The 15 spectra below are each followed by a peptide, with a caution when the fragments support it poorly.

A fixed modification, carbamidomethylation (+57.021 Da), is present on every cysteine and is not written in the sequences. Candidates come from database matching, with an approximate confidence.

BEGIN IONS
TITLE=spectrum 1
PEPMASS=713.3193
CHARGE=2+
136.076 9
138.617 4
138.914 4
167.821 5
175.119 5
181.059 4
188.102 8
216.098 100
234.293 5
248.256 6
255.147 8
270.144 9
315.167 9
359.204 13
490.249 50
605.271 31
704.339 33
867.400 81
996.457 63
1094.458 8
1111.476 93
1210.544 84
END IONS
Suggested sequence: TNVDEYVDMSPR (99%)
Elemental formula: C59H92N16O23S
Monoisotopic mass: 1424.6242 Da
Residues the ladder does not order: T1-N2, S10-P11
Annotated peaks: imm(Y) at 136.08; y1 at 175.12; a2 at 188.10; b2 at 216.10; y2-17 at 255.15; b3 at 315.17; y3 at 359.20; y4 at 490.25; y5 at 605.27; y6 at 704.34; y7 at 867.40; y8 at 996.46; y9-17 at 1094.46; y9 at 1111.48; y10 at 1210.54

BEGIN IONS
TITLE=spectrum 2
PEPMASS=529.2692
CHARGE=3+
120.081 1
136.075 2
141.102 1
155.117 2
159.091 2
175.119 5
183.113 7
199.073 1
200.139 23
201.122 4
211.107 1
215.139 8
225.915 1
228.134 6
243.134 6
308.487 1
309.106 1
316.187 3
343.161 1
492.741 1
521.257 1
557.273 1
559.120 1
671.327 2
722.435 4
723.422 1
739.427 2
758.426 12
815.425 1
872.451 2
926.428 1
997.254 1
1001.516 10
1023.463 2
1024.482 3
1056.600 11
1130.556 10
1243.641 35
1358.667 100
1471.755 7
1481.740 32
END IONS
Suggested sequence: NLDLEQDNREAIR (99%)
Elemental formula: C64H108N22O25
Monoisotopic mass: 1584.7856 Da
Organism: Trichoplusia ni
Residues the ladder does not order: Q6-D7, N8-I12
Annotated peaks: y1 at 175.12; a2 at 200.14; b2-17 at 211.11; LE-28 internal at 215.14; b2 at 228.13; LE internal at 243.13; b3 at 343.16; y8-17^2 at 492.74; y9-17^2 at 557.27; y11-17^2 at 671.33; y6 at 758.43; y8 at 1001.52; y9 at 1130.56; y10 at 1243.64; y11 at 1358.67; y12 at 1471.76

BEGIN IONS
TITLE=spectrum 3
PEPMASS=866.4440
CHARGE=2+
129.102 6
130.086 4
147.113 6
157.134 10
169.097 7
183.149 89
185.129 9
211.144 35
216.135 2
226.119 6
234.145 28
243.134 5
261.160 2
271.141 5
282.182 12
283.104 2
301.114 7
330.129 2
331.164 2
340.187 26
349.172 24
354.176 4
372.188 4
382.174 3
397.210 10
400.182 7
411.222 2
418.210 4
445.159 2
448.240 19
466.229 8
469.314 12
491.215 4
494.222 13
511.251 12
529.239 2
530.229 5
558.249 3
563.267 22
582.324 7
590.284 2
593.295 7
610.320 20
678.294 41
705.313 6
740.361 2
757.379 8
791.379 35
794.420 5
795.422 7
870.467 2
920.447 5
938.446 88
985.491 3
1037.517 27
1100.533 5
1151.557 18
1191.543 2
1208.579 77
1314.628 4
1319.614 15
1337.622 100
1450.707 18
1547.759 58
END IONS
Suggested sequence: LAPIEGNVFIDDVDSK (99%)
Elemental formula: C77H122N18O27
Monoisotopic mass: 1730.8727 Da
Organism: Trichoplusia ni
Residues the ladder does not order: L1-A2
Annotated peaks: y1-18 at 129.10; y1-17 at 130.09; y1 at 147.11; a2 at 157.13; AP internal at 169.10; PI-28 internal at 183.15; b2 at 185.13; PI internal at 211.14; y2-18 at 216.14; y2 at 234.15; IE internal at 243.13; FI internal at 261.16; GNV internal at 271.14; b3 at 282.18; EGN-18 internal at 283.10; EGN internal at 301.11; DDV internal at 330.13; y3-18 at 331.16; PIE internal at 340.19; y3 at 349.17; PIEG internal at 397.21; EGNV internal at 400.18; APIE internal at 411.22; GNVF internal at 418.21; DDVD internal at 445.16; y4 at 448.24; FIDD internal at 491.22; PIEGN internal at 511.25; y5 at 563.27; PIEGNV internal at 610.32; y6 at 678.29; y7 at 791.38; y8 at 938.45; y9 at 1037.52; y10 at 1151.56; y11-17 at 1191.54; y11 at 1208.58; y12-18 at 1319.61; y12 at 1337.62; y13 at 1450.71; y14 at 1547.76

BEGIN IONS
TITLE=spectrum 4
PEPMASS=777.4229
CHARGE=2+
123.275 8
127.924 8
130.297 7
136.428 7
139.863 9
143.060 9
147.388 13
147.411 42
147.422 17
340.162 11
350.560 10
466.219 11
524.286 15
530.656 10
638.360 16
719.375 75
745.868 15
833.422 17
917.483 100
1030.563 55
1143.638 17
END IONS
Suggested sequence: APQNLITNQVTAQR (60%); or something else (40%)
Annotated peaks: PQN internal at 340.16; b5 at 524.29; y8 at 917.48; y9 at 1030.56; y10 at 1143.64

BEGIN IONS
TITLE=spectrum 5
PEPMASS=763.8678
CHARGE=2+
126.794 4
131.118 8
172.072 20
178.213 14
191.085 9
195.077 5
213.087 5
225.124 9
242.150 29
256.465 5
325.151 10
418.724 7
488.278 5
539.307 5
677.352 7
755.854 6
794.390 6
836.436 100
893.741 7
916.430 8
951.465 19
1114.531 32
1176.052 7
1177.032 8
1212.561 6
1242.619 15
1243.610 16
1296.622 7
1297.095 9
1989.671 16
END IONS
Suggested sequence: GNLGAYDPAEIHNR (90%)
Elemental formula: C65H99N21O22
Monoisotopic mass: 1525.7274 Da
Organism: Trichoplusia ni
Residues the ladder does not order: G1-N2, L3-A5, P8-E10, I11-R14
Annotated peaks: b2 at 172.07; DP internal at 213.09; LGA internal at 242.15; b4-17 at 325.15; y7^2 at 418.72; y4 at 539.31; y7 at 836.44; y8 at 951.47; y9 at 1114.53

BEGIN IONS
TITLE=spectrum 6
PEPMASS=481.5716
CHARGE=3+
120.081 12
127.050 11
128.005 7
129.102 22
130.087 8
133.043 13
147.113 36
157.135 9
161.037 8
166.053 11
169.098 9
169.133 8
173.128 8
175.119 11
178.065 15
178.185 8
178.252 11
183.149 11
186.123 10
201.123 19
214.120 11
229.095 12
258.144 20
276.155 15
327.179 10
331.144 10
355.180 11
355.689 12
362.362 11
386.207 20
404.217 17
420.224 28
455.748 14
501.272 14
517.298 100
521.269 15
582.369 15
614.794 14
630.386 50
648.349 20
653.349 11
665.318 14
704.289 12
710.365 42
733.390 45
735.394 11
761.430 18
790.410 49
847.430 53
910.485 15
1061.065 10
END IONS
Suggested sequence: CQLMSLGHNGAVR (90%)
Elemental formula: C58H99N21O18S2
Monoisotopic mass: 1441.6918 Da
Residues the ladder does not order: C1-L3, S5-L6, H8-V12
Annotated peaks: a1 at 133.04; y1 at 175.12; y6^2 at 327.18; y7^2 at 355.69; y9^2 at 455.75; y10^2 at 521.27; y6 at 653.35; y7 at 710.37; y9 at 910.49

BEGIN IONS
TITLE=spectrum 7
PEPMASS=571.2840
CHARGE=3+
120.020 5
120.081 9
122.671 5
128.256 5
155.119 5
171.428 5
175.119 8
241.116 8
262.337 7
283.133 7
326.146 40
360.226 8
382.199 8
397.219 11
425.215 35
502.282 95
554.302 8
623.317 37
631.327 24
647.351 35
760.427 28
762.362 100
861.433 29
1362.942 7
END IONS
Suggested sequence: FAQYLPMVMEPVMR (90%)
Elemental formula: C78H122N18O19S3
Monoisotopic mass: 1710.8296 Da
Residues the ladder does not order: F1-L5, P6-M7, P11-M13
Annotated peaks: imm(F) at 120.08; y1 at 175.12; y4 at 502.28; b5 at 623.32; y5 at 631.33; y6 at 762.36; y7 at 861.43

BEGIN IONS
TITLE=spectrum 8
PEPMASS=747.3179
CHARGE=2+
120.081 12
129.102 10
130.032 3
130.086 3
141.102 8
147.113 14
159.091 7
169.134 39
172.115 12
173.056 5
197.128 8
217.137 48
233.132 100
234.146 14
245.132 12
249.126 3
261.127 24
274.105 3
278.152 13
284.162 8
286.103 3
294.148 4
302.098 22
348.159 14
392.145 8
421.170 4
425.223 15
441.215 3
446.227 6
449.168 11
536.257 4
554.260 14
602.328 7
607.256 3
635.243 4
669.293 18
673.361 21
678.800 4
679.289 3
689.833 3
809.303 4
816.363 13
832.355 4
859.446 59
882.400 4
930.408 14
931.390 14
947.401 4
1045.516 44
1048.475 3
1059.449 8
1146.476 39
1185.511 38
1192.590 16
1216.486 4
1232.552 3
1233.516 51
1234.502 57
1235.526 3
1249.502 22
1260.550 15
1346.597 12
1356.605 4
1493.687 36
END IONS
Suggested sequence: M(ox)ISSENFDEFMK (99%)
Elemental formula: C64H96N14O23S2
Monoisotopic mass: 1492.6214 Da
Organism: Trichoplusia ni
Residues the ladder does not order: none
Annotated peaks: imm(F) at 120.08; y1-18 at 129.10; y1-17 at 130.09; y1 at 147.11; b2-64 at 197.13; a2 at 233.13; b2 at 261.13; y2 at 278.15; b3-64 at 284.16; b3 at 348.16; FDE internal at 392.15; y3 at 425.22; y4-18 at 536.26; y4 at 554.26; y5 at 669.29; y6 at 816.36; y7 at 930.41; y8 at 1059.45; y9 at 1146.48; b10 at 1216.49; y10 at 1233.52; y11 at 1346.60

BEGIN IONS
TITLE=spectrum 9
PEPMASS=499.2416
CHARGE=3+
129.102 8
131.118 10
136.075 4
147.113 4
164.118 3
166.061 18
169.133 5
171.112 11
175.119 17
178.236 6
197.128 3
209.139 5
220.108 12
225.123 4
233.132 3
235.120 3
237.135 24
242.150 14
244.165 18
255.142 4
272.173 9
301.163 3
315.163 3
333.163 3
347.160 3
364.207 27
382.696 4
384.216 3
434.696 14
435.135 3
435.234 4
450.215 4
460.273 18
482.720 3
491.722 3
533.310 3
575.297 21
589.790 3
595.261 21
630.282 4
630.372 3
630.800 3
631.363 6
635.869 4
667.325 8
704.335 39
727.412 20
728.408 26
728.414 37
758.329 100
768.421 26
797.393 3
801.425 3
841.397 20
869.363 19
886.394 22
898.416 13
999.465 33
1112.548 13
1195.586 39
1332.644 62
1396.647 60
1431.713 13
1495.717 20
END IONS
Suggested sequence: VHM(ox)LTGHEDWVR (99%)
Elemental formula: C65H98N20O19S
Monoisotopic mass: 1494.7038 Da
Organism: Trichoplusia ni
Residues the ladder does not order: D9-V11
Annotated peaks: y1 at 175.12; a2 at 209.14; b2 at 237.14; y8-17^2 at 491.72; y4 at 575.30; y5 at 704.34; y6 at 841.40; y7 at 898.42; y8 at 999.47; y9 at 1112.55; y10-64 at 1195.59; y11-64 at 1332.64; y11 at 1396.65; precursor at 1495.72

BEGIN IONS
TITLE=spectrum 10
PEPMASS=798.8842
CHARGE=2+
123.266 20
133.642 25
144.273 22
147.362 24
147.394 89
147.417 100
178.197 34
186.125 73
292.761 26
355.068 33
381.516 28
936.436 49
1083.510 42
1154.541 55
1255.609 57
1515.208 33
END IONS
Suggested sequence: NVQTAFTQSTSGNNK (90%)
Elemental formula: C65H105N21O26
Monoisotopic mass: 1595.7540 Da
Organism: Trichoplusia ni
Residues the ladder does not order: N1-Q3, T7-K15
Annotated peaks: a2 at 186.13; y9 at 936.44; y10 at 1083.51; y11 at 1154.54; y12 at 1255.61

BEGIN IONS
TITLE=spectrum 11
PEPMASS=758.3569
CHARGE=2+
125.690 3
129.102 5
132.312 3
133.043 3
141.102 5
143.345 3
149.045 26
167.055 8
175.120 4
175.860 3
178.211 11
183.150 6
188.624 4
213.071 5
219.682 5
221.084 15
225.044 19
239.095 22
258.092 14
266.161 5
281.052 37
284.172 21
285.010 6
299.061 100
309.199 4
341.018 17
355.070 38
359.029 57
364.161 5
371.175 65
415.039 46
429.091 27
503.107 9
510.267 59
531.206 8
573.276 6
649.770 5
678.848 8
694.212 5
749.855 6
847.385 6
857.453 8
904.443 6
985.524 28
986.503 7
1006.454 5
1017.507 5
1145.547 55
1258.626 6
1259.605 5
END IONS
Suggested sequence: CPLCGASFLPEHK (99%)
Elemental formula: C66H102N18O19S2
Monoisotopic mass: 1514.7010 Da
Organism: Trichoplusia ni
Residues the ladder does not order: C1-P2, G5-A6, S7-L9, P10-E11, H12-K13
Annotated peaks: y1-18 at 129.10; a1 at 133.04; b2 at 258.09; y2-18 at 266.16; y2 at 284.17; PEH internal at 364.16; b3 at 371.18; y4 at 510.27; b4 at 531.21; y10^2 at 573.28; y7 at 857.45; b9 at 1006.45; y10 at 1145.55; y11 at 1258.63

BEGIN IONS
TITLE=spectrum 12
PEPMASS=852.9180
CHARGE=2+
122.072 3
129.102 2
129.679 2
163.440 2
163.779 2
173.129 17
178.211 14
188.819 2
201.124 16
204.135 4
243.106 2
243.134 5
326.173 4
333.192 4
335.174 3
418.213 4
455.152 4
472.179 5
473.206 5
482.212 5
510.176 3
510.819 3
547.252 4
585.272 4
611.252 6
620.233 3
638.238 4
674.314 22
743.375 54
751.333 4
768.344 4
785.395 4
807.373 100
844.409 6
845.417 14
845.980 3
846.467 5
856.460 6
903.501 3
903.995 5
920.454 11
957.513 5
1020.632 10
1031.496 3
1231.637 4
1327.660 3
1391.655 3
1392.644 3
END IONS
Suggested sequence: SLIDNNQIPVEM(ox)MGK (90%); or SLIDNNQIPVEMM(ox)GK (5%)
Elemental formula: C71H121N19O25S2
Monoisotopic mass: 1703.8222 Da
Organism: Trichoplusia ni
Residues the ladder does not order: S1-L2, D4-Q7, P9-V10, G14-K15
Annotated peaks for the leading candidate: y1-18 at 129.10; a2 at 173.13; b2 at 201.12; y2 at 204.14; PVE internal at 326.17; y3 at 335.17; y4-64 at 418.21; DNNQ internal at 472.18; PVEM(ox) internal at 473.21; y4 at 482.21; y5-64 at 547.25; y5 at 611.25; y7-64 at 743.38; b7-17 at 768.34; y7 at 807.37; precursor-17^2 at 844.41; y8-64 at 856.46; y8 at 920.45; y9-17 at 1031.50; y12 at 1391.66

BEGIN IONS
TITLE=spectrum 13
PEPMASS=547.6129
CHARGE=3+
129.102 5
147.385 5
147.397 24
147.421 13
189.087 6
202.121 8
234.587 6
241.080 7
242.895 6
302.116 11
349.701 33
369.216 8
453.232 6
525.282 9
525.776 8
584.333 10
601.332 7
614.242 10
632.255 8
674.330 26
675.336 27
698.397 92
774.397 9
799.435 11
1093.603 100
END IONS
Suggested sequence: QEESTGPLTPNSRPK (90%)
Elemental formula: C68H113N21O26
Monoisotopic mass: 1639.8166 Da
Organism: Trichoplusia ni
Residues the ladder does not order: Q1-S4, T5-G6, P7-L8, N11-K15
Annotated peaks: y1-18 at 129.10; ST internal at 189.09; b2-17 at 241.08; y6^2 at 349.70; TGPL internal at 369.22; y10-17^2 at 525.28; y11^2 at 584.33; y5 at 601.33; b6-18 at 614.24; b6 at 632.26; y6 at 698.40; y7 at 799.44

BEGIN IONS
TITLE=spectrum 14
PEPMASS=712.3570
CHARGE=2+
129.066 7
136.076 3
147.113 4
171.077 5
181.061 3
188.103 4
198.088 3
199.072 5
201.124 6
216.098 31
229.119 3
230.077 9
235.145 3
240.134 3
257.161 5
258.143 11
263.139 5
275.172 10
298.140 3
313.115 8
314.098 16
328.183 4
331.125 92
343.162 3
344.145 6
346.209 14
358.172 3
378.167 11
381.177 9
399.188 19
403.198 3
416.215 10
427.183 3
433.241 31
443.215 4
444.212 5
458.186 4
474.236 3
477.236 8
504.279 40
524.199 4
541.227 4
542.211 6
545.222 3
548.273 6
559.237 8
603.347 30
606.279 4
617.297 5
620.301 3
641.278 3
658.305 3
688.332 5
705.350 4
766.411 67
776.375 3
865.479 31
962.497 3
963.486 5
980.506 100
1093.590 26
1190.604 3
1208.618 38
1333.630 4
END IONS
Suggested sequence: TNDIDVYVASAQK (99%)
Elemental formula: C61H98N16O23
Monoisotopic mass: 1422.6991 Da
Organism: Trichoplusia ni
Residues the ladder does not order: T1-N2
Annotated peaks: imm(Y) at 136.08; y1 at 147.11; a2 at 188.10; b2-18 at 198.09; b2-17 at 199.07; DI-28 internal at 201.12; b2 at 216.10; DI internal at 229.12; ND internal at 230.08; VY-28 internal at 235.15; y2-18 at 257.16; y2-17 at 258.14; VY internal at 263.14; y2 at 275.17; b3-18 at 313.12; b3-17 at 314.10; b3 at 331.13; NDI internal at 343.16; DID internal at 344.15; y3 at 346.21; ASAQ internal at 358.17; DVY internal at 378.17; y4-17 at 416.22; b4-17 at 427.18; y4 at 433.24; DIDV internal at 443.22; b4 at 444.21; NDID internal at 458.19; DVYV internal at 477.24; y5 at 504.28; b5-18 at 541.23; b5-17 at 542.21; b5 at 559.24; y6 at 603.35; b6-17 at 641.28; b6 at 658.31; y7 at 766.41; y8 at 865.48; y9-18 at 962.50; y9-17 at 963.49; y9 at 980.51; y10 at 1093.59; y11-18 at 1190.60; y11 at 1208.62

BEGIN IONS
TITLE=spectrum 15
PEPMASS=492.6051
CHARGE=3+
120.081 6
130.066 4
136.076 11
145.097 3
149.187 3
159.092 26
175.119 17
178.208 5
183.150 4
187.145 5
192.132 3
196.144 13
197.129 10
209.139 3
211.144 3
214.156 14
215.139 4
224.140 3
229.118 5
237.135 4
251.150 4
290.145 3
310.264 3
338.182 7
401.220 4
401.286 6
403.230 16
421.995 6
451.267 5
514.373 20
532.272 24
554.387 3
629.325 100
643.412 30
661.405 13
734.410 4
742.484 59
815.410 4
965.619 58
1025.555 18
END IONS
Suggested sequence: LTVHPLWPEIDR (99%)
Elemental formula: C69H106N18O18
Monoisotopic mass: 1474.7932 Da
Residues the ladder does not order: L1-T2, V3-H4, P5-L6
Annotated peaks: imm(W) at 159.09; y1 at 175.12; PL-28 internal at 183.15; a2 at 187.15; b2-18 at 197.13; VH-28 internal at 209.14; PL internal at 211.14; b2 at 215.14; ID internal at 229.12; VH internal at 237.14; y2 at 290.15; TVH internal at 338.18; y3 at 403.23; b4 at 451.27; y4 at 532.27; y5 at 629.33; b6 at 661.41; y6 at 815.41

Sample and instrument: The study covers Spodoptera frugiperda and Trichoplusia ni. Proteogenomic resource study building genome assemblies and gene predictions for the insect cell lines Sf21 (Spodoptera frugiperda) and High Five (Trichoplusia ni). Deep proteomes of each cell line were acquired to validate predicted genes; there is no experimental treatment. Protein digestion was performed with trypsin. Charge deconvolution was applied to those fragments whose charge was readable.